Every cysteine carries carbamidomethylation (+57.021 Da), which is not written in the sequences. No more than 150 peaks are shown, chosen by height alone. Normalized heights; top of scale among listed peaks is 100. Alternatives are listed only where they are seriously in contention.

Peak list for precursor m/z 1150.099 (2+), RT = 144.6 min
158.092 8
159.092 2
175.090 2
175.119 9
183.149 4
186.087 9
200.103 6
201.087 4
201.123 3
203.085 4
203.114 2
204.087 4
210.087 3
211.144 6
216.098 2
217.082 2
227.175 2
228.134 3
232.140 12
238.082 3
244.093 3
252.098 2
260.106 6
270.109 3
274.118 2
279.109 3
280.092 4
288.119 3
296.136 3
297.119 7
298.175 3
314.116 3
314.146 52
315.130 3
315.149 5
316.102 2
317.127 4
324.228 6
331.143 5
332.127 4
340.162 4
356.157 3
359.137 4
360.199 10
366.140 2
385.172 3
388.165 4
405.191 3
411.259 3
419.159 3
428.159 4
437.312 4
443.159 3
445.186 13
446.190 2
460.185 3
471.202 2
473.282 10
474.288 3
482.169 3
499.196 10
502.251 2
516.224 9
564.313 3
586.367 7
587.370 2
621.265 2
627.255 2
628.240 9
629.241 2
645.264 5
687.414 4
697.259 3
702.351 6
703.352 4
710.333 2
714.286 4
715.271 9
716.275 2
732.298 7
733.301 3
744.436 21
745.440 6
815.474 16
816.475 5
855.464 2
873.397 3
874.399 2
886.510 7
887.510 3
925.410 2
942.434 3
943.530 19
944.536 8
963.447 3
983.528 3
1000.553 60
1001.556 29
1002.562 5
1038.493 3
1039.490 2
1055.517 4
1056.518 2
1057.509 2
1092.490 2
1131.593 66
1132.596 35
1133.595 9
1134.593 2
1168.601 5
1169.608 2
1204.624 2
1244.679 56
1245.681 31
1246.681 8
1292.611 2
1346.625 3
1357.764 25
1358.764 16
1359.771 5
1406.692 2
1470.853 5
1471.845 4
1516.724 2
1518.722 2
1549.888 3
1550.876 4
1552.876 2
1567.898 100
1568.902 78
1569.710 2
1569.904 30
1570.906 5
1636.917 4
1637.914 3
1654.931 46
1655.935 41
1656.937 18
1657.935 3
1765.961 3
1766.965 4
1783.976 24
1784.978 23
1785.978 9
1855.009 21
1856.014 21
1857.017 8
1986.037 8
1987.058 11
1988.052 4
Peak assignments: a2 = 158.092 | internal-MA-28 = 175.090 | y1 = 175.119 | internal-PL-28 = 183.149 | b2 = 186.087 | internal-AQ = 200.103 | internal-AE = 201.087 | internal-MA = 203.085 | internal-PL = 211.144 | internal-ES = 217.082 | internal-LL = 227.175 | y2 = 232.140 | internal-QM = 260.106 | internal-AES-18 = 270.109 | internal-AES = 288.119 | b3-18 = 296.136 | b3-17 = 297.119 | internal-SPL = 298.175 | internal-MAE-18 = 314.116 | b3 = 314.146 | b3 M+1 = 315.149 | internal-MGGA = 317.127 | internal-PLL = 324.228 | internal-AQM = 331.143 | internal-MAE = 332.127 | y3 = 360.199 | internal-AESP = 385.172 | internal-SPLL = 411.259 | internal-MAES = 419.159 | b4-17 = 428.159 | internal-PLLL = 437.312 | b4 = 445.186 | b4 M+1 = 446.190 | internal-QMAE = 460.185 | y4 = 473.282 | y4 M+1 = 474.288 | b5-17 = 499.196 | b5 = 516.224 | y5 = 586.367 | y5 M+1 = 587.370 | b6-18 = 627.255 | b6-17 = 628.240 | b6-17 M+1 = 629.241 | b6 = 645.264 | y6 = 687.414 | b7-18 = 714.286 | b7-17 = 715.271 | b7-17 M+1 = 716.275 | b7 = 732.298 | b7 M+1 = 733.301 | y7 = 744.436 | y7 M+1 = 745.440 | y8 = 815.474 | y8 M+1 = 816.475 | y9 = 886.510 | y9 M+1 = 887.510 | b9-17 = 925.410 | b9 = 942.434 | y10 = 943.530 | y10 M+1 = 944.536 | y11-17 = 983.528 | y11 = 1000.553 | y11 M+1 = 1001.556 | y11 M+2 = 1002.562 | b10-17 = 1038.493 | b10-17 M+1 = 1039.490 | b10 = 1055.517 | b10 M+1 = 1056.518 | y12 = 1131.593 | y12 M+1 = 1132.596 | y12 M+2 = 1133.595 | y12 M+3 = 1134.593 | b11 = 1168.601 | b11 M+1 = 1169.608 | y13 = 1244.679 | y13 M+1 = 1245.681 | y13 M+2 = 1246.681 | y14 = 1357.764 | y14 M+1 = 1358.764 | y14 M+2 = 1359.771 | y15 = 1470.853 | y15 M+1 = 1471.845 | y16-18 = 1549.888 | y16-17 = 1550.876 | y16 = 1567.898 | y16 M+1 = 1568.902 | y16 M+2 = 1569.904 | y16 M+3 = 1570.906 | y17-18 = 1636.917 | y17-18 M+1 = 1637.914 | y17 = 1654.931 | y17 M+1 = 1655.935 | y17 M+2 = 1656.937 | y17 M+3 = 1657.935 | y18-18 = 1765.961 | y18-18 M+1 = 1766.965 | y18 = 1783.976 | y18 M+1 = 1784.978 | y18 M+2 = 1785.978 | y19 = 1855.009 | y19 M+1 = 1856.014 | y19 M+2 = 1857.017 | y20 = 1986.037
Likeliest peptide: NAQMAESPLLLMGGAAGTLLQGR
Assignment confidence: 0.99
Other contenders: none in contention
Mods: none
Formula: C97H167N29O31S2
Theoretical neutral mass: 2298.1824 Da
Explained intensity: 90%
Backbone bonds with an ion: 21 of 22
Precursor neutral mass: 2298.183 Da
Stretches of unproven order: N1-A2

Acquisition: The sample originates from Dicentrarchus labrax. Sample details: material: liver; time: 85 days of feeding. Digestion protease: trypsin. The peptides were measured on Q Exactive.